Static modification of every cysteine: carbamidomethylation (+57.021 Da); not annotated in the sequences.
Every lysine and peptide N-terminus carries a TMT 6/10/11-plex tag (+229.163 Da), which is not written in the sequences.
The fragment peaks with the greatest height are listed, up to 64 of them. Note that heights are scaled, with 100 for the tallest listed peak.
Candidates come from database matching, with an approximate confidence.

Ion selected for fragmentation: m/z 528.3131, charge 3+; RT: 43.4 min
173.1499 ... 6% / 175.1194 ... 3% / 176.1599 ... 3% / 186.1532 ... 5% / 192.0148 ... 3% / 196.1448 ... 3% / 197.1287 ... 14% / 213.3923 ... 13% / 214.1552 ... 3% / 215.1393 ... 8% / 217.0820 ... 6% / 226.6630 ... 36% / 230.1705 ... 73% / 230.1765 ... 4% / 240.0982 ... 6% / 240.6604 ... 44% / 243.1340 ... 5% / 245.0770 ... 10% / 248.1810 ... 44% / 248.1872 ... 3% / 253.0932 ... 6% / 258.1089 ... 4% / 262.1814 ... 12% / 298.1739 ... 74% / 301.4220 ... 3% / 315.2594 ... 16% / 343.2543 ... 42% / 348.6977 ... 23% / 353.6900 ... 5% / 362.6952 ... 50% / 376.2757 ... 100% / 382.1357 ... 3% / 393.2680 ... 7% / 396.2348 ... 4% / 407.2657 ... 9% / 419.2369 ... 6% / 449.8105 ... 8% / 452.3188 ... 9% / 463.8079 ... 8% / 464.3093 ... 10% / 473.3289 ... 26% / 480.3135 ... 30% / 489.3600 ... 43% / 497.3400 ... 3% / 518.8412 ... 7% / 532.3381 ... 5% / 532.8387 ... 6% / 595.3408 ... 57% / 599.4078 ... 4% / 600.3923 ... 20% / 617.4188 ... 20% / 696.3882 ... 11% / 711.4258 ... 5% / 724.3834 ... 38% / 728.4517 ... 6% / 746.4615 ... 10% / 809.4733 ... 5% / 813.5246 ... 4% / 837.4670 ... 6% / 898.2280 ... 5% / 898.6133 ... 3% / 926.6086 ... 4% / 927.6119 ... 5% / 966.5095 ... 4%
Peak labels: y1 (376.2757), b3++ (298.1739), tag ion (230.1705), b3 (595.3408), b4++ (362.6952), b2++ (240.6604), y2 (489.3600), b1 (343.2543), b4 (724.3834), b2 (480.3135), y3-NH3 (600.3923), y3 (617.4188), a1 (315.2594), a4 (696.3882), y4 (746.4615), int. DE (245.0770), a2 (452.3188), int. EL-CO (215.1393), int. HD (253.0932), b5 (837.4670), b5++ (419.2369), int. DE-CO (217.0820), y4-H2O (728.4517), int. EQ-H2O (240.0982), b4-H2O++ (353.6900), int. EL (243.1340), a5 (809.4733), b6 (966.5095), y3-H2O (599.4078), int. EQ (258.1089), int. HDE (382.1357)
Plausible peptides:
* LHDELEQIK (secure)
Modified residues: only the fixed ones | Backbone bonds with an ion: 8 of 8 | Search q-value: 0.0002 | Source protein: Progesterone immunomodulatory binding factor 1 (Pibf1, E9Q6K3) | Residues: 377-385 | Protein's organism: Mus musculus | Neutral mass: 1581.917 Da | Order not shown by the fragments: none

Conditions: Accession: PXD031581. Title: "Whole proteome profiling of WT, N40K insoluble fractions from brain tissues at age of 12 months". The sample derives from Mus musculus. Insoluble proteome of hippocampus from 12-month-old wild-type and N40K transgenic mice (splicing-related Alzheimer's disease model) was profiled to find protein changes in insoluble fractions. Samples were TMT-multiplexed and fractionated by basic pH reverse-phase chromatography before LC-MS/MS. Enzyme: trypsin. These are HCD spectra acquired on Q Exactive HF.